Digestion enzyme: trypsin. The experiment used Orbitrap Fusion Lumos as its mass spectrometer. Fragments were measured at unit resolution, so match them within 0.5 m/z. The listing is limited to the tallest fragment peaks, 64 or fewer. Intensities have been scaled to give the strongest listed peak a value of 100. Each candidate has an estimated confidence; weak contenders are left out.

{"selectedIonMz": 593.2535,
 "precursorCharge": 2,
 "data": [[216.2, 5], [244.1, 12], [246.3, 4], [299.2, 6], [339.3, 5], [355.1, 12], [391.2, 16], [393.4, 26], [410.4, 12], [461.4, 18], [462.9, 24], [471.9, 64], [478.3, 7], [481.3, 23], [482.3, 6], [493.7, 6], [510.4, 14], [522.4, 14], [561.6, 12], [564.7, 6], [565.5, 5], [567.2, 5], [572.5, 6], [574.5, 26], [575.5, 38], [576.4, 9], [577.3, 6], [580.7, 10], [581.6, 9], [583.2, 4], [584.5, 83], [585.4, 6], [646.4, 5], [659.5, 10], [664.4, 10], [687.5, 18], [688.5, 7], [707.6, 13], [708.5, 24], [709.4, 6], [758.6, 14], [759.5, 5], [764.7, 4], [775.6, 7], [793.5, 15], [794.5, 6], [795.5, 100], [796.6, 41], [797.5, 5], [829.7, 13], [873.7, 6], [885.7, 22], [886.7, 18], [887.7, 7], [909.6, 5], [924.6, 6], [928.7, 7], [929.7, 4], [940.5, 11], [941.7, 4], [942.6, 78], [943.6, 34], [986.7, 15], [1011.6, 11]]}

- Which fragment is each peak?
  y2 = 246.3; y3 = 393.4; y4 = 522.4; y6 = 708.5; y7 = 795.5; y8 = 942.6; y8++ = 471.9; b2 = 244.1; b3 = 391.2; b4 = 478.3; b6 = 664.4; b7 = 793.5; b8 = 940.5; b9 = 1011.6; y8-H2O = 924.6; b6-H2O = 646.4; a2 = 216.2; parent-H2O++ = 584.5; y6 iso1 = 709.4; b7 iso1 = 794.5; y7 iso1 = 796.6; b8 iso1 = 941.7; y8 iso1 = 943.6

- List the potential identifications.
  * GWM[Oxidation]SDAEFAR, 0.99

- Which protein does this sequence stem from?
  Lipoxygenase (LOX6, D8SDE9), residues 340 to 349.

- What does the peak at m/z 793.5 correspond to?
  m/z 793.5, ion b7, the first 7 residues (GWMSDAE), charge 1+.